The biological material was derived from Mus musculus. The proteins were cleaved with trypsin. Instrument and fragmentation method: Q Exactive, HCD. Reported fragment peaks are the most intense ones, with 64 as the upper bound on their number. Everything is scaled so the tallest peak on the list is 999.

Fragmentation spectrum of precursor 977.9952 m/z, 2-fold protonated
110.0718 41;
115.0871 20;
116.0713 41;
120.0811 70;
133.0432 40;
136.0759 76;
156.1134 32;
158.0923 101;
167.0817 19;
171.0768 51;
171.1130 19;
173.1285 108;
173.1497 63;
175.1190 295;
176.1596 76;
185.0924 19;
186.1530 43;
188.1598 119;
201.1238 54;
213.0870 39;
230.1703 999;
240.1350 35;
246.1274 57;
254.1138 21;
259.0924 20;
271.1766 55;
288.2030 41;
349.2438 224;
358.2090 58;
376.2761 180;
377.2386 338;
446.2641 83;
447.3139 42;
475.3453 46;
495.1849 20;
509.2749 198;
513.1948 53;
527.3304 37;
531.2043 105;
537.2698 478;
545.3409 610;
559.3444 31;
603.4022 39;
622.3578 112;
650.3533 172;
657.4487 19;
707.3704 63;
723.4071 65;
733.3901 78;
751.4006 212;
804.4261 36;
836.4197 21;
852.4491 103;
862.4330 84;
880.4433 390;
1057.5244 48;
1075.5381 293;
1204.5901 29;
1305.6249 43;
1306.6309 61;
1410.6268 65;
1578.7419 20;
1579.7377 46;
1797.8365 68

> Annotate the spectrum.
| m/z | ion |
|---|---|
| 175.1190 | y1 +R |
| 288.2030 | y2 +I |
| 545.3409 | y5 +VAS |
| 804.4261 | y8 +GSD |
| 1075.5381 | y11 +PSS |
| 1204.5901 | y12 +E |
| 1305.6249 | y13 +T |
| 1578.7419 | y15 +C(cam)L |
| 377.2386 | b1 +(tmt)-F |
| 537.2698 | b2 +C(cam) |
| 650.3533 | b3 +L |
| 751.4006 | b4 +T |
| 880.4433 | b5 +E |
| 158.0923 | y1-NH3 |
| 271.1766 | y2-NH3 |
| 358.2090 | y3-NH3 |
| 527.3304 | y5-H2O |
| 1057.5244 | y11-H2O |
| 733.3901 | b4-H2O |
| 862.4330 | b5-H2O |
| 349.2438 | a1 |
| 509.2749 | a2 |
| 622.3578 | a3 |
| 723.4071 | a4 |
| 852.4491 | a5 |
| 167.0817 | internal PS-H2O |
| 171.1130 | internal VA |
| 173.1285 | internal SI-CO |
| 185.0924 | internal PS |
| 201.1238 | internal SI |
| 531.2043 | internal PSSGSD |
| 120.0811 | imm F |
| 133.0432 | imm C(cam) |
| 230.1703 | cleaved tag |
| 1306.6309 | y13+i |

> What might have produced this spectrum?
(tmt)-FC(cam)LTEPSSGSDVASIR
Est. probability: 99%